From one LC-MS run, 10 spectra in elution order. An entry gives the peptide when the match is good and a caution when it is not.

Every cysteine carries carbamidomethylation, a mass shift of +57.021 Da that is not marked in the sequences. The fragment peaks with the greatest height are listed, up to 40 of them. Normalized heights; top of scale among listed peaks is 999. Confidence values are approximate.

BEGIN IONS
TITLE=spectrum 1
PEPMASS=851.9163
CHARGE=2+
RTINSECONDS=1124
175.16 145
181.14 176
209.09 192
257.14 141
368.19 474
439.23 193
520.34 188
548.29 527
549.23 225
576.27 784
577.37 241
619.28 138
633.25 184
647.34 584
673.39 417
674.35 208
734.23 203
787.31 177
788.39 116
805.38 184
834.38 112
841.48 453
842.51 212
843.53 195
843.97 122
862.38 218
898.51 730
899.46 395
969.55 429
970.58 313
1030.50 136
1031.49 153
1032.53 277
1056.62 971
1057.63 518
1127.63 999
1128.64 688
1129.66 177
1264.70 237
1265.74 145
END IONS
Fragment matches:
ion	m/z
y1+	175.16
b4+	368.19
b5+	439.23
a6+	548.29
b6+ or y5+	576.27
a7+	619.28
b7+	647.34
y6+	673.39
y6+ isotope	674.35
b8+	734.23
b9-H2O+	787.31
b9+	805.38
a10+	834.38
y8+	841.48
y8+ isotope	842.51
b10+	862.38
y9+	898.51
y9+ isotope	899.46
y10+	969.55
y10+ isotope	970.58
b12+	1030.50
y11+	1056.62
y11+ isotope	1057.63
y12+	1127.63
y12+ isotope	1128.64
y13+	1264.70
y13+ isotope	1265.74
Best hit: [-17.0265]-QAGQAHASAGPAPATQTR 99%

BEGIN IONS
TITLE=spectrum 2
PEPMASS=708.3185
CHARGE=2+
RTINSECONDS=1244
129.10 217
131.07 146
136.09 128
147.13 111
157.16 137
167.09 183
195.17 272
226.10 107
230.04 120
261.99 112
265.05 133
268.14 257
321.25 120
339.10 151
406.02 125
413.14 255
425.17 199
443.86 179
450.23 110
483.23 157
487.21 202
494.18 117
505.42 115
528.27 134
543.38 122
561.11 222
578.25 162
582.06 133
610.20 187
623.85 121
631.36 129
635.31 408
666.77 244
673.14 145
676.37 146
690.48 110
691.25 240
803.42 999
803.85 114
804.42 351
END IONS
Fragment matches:
ion	m/z
y1-H2O+	129.10
y1+	147.13
b2-H2O+	195.17
y3+	321.25
b4+	425.17
y4+	450.23
b5-H2O+	494.18
y5+	578.25
y7+	803.42
Best hit: [-17.0265]-QTDPSTPQQESSK 99%

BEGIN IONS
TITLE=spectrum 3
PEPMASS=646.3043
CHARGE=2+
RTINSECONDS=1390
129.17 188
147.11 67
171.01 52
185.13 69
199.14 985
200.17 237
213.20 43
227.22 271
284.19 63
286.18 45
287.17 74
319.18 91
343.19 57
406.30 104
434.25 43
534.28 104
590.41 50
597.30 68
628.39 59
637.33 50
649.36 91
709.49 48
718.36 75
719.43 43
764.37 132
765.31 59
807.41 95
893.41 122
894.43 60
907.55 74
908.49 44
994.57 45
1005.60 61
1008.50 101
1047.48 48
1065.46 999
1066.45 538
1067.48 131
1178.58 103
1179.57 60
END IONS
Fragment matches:
ion	m/z
y1-H2O+	129.17
y1+	147.11
a2+	199.14
b2+	227.22
b3+	284.19
y3+	319.18
y4+	406.30
y5+	534.28
precursor-H2O++	637.33
y6+	649.36
y7+	764.37
y7+ isotope	765.31
y8+	893.41
y8+ isotope	894.43
y9+	1008.50
y10-H2O+	1047.48
y10+	1065.46
y10+ isotope	1066.45
y11+	1178.58
y11+ isotope	1179.57
Best hit: LLGDEDDQSTAK 99%

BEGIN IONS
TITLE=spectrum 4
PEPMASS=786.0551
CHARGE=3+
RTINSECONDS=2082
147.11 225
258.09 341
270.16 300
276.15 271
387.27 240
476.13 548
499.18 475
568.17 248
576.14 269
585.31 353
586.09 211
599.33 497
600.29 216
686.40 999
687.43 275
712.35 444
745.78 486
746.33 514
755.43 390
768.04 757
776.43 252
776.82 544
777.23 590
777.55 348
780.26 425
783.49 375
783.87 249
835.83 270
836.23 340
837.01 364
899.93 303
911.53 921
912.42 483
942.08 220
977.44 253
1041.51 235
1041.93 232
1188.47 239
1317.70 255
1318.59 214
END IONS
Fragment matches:
ion	m/z
y1+	147.11
b2+	270.16
y2+	276.15
y3-H2O+	387.27
y4+	476.13
b10-H2O++ or b10-NH3++	576.14
b10++	585.31
b5+	599.33
b5+ isotope	600.29
y6+	686.40
y6+ isotope	687.43
b6+	712.35
precursor-H2O+++	780.26
b7+	783.49
b14++	836.23
b8+	911.53
b8+ isotope	912.42
y10+	1188.47
y11+	1317.70
y11+ isotope	1318.59
Best hit: LREAELAQKEEEEDPLAEEK 99%

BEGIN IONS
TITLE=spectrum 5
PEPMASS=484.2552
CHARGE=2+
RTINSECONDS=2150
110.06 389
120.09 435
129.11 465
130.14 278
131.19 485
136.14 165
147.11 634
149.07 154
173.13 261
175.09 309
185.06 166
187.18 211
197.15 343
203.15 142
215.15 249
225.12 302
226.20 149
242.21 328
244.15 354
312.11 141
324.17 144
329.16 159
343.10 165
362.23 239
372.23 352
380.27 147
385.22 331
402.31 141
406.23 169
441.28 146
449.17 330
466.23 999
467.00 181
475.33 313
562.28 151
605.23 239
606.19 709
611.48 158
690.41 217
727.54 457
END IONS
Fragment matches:
ion	m/z
immonium H	110.06
y1-H2O+	129.11
y1+	147.11
a2+	197.15
b2+	225.12
b3+	362.23
y7++	372.23
y4+	406.23
b4+	449.17
precursor-H2O++	475.33
b5+	562.28
y6+	606.19
b7+	690.41
Best hit: [-17.0265]-QLHSLAGMK 99%

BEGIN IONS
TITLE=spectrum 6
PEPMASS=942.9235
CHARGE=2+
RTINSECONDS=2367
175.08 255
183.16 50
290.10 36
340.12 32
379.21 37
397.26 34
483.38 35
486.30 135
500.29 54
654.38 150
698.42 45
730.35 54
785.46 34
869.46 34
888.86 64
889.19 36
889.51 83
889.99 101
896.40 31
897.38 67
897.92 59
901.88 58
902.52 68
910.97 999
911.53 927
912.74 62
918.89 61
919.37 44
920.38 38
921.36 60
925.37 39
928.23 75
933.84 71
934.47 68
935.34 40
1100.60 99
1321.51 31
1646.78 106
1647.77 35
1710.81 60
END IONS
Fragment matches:
ion	m/z
y1+	175.08
y2+	290.10
y4-NH3+	483.38
y4+	500.29
y6+	698.42
y7+	785.46
y15++	869.46
y10+	1100.60
b15+	1710.81
Best hit: M[+15.9949]SCFSRPSMSPTPLDR 65%; alternatively MSCFSRPSM[+15.9949]SPTPLDR 25%
These differ only in where the modification sits.

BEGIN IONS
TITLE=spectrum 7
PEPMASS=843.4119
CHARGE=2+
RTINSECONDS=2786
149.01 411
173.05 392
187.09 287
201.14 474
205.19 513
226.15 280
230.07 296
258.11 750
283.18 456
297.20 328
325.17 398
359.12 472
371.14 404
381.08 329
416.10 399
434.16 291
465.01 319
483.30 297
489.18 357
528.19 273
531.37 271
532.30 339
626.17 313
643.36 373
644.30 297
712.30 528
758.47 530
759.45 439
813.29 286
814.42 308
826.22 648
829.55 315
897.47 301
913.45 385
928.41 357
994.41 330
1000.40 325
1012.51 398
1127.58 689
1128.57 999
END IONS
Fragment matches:
ion	m/z
a2+	173.05
b2+	201.14
a3+	230.07
b3+	258.11
y3+	359.12
b4+	371.14
y4+	416.10
a6+	531.37
y8+	758.47
b9+	814.42
b11+	928.41
y13+	1127.58
Best hit: AEGLGMPGTGGSALAGKDP 90%

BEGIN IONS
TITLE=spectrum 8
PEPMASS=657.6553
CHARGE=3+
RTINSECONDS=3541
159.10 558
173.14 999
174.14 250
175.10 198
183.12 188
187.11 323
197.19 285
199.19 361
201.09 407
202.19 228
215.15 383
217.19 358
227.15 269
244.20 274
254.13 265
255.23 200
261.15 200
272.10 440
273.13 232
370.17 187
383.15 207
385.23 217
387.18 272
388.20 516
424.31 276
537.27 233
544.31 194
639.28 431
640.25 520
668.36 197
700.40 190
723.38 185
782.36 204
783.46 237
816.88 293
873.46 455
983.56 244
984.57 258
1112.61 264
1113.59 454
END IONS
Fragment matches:
ion	m/z
a2+	215.15
y2+	261.15
y3+	424.31
y4+	537.27
y5+	700.40
y8-NH3+	984.57
Best hit: EIENEQINGPFYLYNK 90%

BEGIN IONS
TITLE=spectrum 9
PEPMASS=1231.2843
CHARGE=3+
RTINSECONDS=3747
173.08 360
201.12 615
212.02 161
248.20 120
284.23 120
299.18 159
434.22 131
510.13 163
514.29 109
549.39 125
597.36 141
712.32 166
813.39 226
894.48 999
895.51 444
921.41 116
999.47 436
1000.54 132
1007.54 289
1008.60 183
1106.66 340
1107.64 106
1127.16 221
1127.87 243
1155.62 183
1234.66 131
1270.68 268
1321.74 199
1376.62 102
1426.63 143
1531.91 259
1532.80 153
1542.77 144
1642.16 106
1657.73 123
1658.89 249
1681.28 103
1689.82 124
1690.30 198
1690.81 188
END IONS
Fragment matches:
ion	m/z
a2+	173.08
b2+	201.12
y2+	284.23
y5++	299.18
y4+	510.13
y5+	597.36
y8+	894.48
y8+ isotope	895.51
y9+	1007.54
y9+ isotope	1008.60
y10+	1106.66
y10+ isotope	1107.64
y30+++	1127.16
y11+	1234.66
y12+	1321.74
y14+	1531.91
y14+ isotope	1532.80
b14-NH3+	1542.77
y30-NH3++ or y30-H2O++	1681.28
y30++	1690.30
Best hit: SLLPNSSQDELM[+15.9949]EVEKSEQPLSQVLPSLSPEHK 90%

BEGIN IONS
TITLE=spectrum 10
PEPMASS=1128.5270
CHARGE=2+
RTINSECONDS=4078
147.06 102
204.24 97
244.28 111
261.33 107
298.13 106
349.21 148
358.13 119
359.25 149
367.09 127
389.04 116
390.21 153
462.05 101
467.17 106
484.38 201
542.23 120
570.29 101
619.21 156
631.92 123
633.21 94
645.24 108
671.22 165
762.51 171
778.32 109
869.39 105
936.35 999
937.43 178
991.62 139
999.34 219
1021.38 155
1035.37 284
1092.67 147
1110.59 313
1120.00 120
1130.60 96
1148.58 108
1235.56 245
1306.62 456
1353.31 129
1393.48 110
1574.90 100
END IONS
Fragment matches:
ion	m/z
b4-H2O+	462.05
y8+	936.35
y8+ isotope	937.43
b9+	1021.38
y9+	1035.37
y10+	1148.58
y11+	1235.56
y12+	1306.62
Best hit: MNSFIDELASLVPTCNAMSR 90%

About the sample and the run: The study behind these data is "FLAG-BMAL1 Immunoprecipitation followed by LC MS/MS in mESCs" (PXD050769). The sample was prepared from Mus musculus. Nuclear extracts; anti-FLAG IP on Protein G magnetic beads; on-bead reduction, alkylation, trypsin digestion; C18 desalting. nanoLC (50 cm C18, 60 min gradient) on Orbitrap Fusion Lumos, positive DDA, HCD with ion-trap MS2. Conditions of this sample: strain: embryonic stem cells; material: nuclear extract; genotype: FLAG-BMAL1 expressing; treatment: anti-FLAG immunoprecipitation; extract: anti-FLAG pull-down, on-bead tryptic digest. Enzymatic digestion was performed using trypsin. Fragmented by HCD. Fragment tolerance: 0.5 m/z.